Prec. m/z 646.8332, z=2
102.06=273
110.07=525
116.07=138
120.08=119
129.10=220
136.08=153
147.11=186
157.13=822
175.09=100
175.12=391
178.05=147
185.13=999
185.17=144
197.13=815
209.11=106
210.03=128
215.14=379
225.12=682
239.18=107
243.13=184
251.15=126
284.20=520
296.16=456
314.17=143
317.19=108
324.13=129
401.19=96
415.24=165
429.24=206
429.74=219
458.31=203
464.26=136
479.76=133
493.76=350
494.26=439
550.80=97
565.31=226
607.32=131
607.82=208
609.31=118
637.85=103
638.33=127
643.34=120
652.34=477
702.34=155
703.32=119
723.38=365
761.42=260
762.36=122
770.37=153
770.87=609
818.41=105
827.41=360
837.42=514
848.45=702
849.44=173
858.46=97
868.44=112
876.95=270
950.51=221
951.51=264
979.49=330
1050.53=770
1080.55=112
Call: [+42.0106]-TVAMSSTDGLIR
Chance of being right: 0.75
Also possible: something else - 0.25
Assigned peaks:
* 175.12 = y1 +R
* 458.31 = y4 +GLI
* 761.42 = y7 +STD
* 848.45 = y8 +S
* 979.49 = y9 +M
* 1050.53 = y10 +A
* 243.13 = b2 +[+42.0106]-TV
* 314.17 = b3 +A
* 225.12 = b2-18
* 296.16 = b3-18
* 116.07 = a1
* 215.14 = a2
* 284.20 = internal GLI

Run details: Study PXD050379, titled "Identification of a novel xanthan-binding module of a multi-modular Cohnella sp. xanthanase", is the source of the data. Sampled organism(s): Cohnella sp. Experimental condition: strain: 56 VKM B-36720; genome: JAZDQE000000000; material: culture supernatant (secretome); extract: in-gel tryptic digest. The protease used was trypsin. Instrument = Q Exactive HF; fragmentation = HCD.